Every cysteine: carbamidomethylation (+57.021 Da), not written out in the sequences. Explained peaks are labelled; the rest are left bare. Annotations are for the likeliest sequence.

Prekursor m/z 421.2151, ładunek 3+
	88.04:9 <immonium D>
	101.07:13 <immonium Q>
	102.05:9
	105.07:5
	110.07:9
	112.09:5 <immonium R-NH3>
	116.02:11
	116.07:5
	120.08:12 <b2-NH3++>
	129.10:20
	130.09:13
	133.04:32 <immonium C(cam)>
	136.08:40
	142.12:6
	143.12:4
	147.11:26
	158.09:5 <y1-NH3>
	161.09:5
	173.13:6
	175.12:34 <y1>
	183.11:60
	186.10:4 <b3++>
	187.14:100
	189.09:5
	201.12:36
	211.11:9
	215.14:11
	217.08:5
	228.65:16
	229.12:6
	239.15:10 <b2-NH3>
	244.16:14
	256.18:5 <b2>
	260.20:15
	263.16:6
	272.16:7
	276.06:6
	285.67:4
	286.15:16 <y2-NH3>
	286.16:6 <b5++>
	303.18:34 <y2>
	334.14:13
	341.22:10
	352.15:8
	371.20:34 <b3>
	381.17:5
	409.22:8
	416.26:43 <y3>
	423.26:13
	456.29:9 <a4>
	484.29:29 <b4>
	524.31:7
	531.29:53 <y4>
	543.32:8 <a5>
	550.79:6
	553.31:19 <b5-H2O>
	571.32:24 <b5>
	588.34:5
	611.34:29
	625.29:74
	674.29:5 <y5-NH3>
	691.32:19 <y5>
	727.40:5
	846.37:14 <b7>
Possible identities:
1. VRDLSCDLQR (99%)
Modifications: only the fixed ones
Elemental formula: C50H88N18O18S
Monoisotopic mass: 1260.6245 Da
Mass error: -0.8 ppm
Share of listed intensity explained: 41%
Bond coverage: 8 of 9
Protein: Envoplakin-like (LOC115575925, A0A671U1Y1)
Residues whose order the peaks leave open: V1-R2

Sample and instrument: This sample is of Sparus aurata origin. The sample: material: skin mucus; treatment: hypoxia. Protease: trypsin. Spectra from Q Exactive.